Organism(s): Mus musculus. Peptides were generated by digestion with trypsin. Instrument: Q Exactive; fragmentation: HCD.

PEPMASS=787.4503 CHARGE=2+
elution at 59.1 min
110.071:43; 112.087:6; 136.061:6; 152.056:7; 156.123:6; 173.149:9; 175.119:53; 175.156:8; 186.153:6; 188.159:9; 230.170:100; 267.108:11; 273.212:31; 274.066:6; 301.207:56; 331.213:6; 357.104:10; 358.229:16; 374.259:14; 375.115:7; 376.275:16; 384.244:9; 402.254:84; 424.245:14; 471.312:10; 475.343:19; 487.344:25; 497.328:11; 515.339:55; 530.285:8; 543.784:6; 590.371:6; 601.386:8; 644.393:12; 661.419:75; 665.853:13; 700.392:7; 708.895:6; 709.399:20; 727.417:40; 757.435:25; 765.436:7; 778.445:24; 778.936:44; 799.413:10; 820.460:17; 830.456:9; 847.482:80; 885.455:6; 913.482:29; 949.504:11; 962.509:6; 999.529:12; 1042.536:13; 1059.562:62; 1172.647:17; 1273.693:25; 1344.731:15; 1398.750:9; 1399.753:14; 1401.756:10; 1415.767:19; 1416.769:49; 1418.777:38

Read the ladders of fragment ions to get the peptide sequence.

The precursor at m/z 787.4503 with charge 2+ has a neutral mass of 1572.886 Da.

We read the y series from the C-terminus, starting from water plus a proton (19.018):
y1 175.119: +156.101 = R
y3 661.419: +486.300 = a gap that may be E + K(+229.16) (this step gives no order)
y? 847.482: +186.063 = a gap that may be W, or A + D, or E + G (this step gives no order)
y? 962.509: +115.027 = D
y? 1059.562: +97.053 = P
y? 1172.647: +113.085 = L/I
y? 1273.693: +101.046 = T
Remaining mass between the last y ion and MH+: 300.20 = A with the terminal +229.16

b ladder from the N-terminus, baseline proton = 1.007:
b1 301.207: +300.200 = A with the terminal +229.16
b2 402.254: +101.047 = T
b3 515.339: +113.085 = L/I
b5 727.417: +212.078 = a gap that may be D + P (this step gives no order)
b? 913.482: +186.065 = a gap that may be W, or A + D, or E + G (this step gives no order)
Final b -> MH+ less water: 642.40 = residues not identified by this step

Reading, N- to C-terminus: (tmt)-ATLPD(186.065 Da)(486.300 Da)R (unresolved stretches are given as masses). Mass does not tell L from I, so L stands for either.

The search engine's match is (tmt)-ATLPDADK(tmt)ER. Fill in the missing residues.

186.065: AD, 186.064 by calculation
486.300: K(tmt)E, 486.300 by calculation
The whole peptide comes to 1572.888 Da, against 1572.886 measured.

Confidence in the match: 0.99
Fragment assignments: {"imm R-NH3": 112.087, "y1": 175.119, "whole tag": 230.170, "a1": 273.212, "b1": 301.207, "a2": 374.259, "b2-H2O": 384.244, "b2": 402.254, "y5²⁺": 424.245, "a3": 487.344, "b3-H2O": 497.328, "b3": 515.339, "y7²⁺": 530.285, "y3-NH3": 644.393, "y3": 661.419, "b9²⁺": 700.392, "b5": 727.417, "precursor-H2O²⁺": 778.445, "precursor-NH3²⁺": 778.936, "y5-NH3": 830.456, "y5": 847.482, "internal PDADK(tmt)E": 885.455, "b7": 913.482, "y6": 962.509, "y7-NH3": 1042.536, "y7": 1059.562, "y8": 1172.647, "y9": 1273.693}